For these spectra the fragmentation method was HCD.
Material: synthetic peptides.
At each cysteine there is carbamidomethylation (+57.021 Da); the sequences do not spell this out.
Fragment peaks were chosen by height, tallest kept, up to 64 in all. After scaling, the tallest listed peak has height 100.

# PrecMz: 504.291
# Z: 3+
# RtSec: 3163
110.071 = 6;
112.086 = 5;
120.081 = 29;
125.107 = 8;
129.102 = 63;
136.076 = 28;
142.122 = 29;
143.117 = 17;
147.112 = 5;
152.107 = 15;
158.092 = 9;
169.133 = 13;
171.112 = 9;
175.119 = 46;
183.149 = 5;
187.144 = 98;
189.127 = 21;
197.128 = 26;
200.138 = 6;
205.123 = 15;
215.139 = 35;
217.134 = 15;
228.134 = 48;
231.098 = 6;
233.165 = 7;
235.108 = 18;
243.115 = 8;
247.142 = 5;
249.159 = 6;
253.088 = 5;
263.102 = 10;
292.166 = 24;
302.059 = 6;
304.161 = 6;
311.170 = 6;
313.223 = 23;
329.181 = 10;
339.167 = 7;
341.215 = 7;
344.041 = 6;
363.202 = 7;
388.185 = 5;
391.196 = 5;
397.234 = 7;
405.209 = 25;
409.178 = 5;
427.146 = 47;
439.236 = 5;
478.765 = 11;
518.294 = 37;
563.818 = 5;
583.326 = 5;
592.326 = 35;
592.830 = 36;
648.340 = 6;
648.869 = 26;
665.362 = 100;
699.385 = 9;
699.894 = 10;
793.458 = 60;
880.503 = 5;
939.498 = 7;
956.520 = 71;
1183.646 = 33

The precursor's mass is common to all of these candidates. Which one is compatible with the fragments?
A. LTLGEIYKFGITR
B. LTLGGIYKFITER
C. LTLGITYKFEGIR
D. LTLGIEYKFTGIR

B
Matched b and y ions per candidate: 7 for A, 14 for B, 8 for C and 7 for D.

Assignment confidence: 0.99
Peak assignments:
112.086 → Imm-R-NH3
120.081 → Imm-F
136.076 → Imm-Y
143.117 → int. LG-CO
158.092 → y1-NH3
171.112 → int. LG
175.119 → y1
187.144 → a2
197.128 → b2-H2O
215.139 → b2
228.134 → int. LGG
231.098 → int. TE
292.166 → int. YK
304.161 → y2
329.181 → int. TLGG
341.215 → int. LGGI
388.185 → y3-NH3
391.196 → int. GGIY
397.234 → y6++
405.209 → y3
439.236 → int. YKF
478.765 → y7++
518.294 → y4
563.818 → y9++
583.326 → y10-H2O++
592.326 → y10++
592.830 → y10++ isotope
648.340 → y5-NH3
648.869 → y11++
665.362 → y5
793.458 → y6
939.498 → y7-NH3
956.520 → y7
1183.646 → y10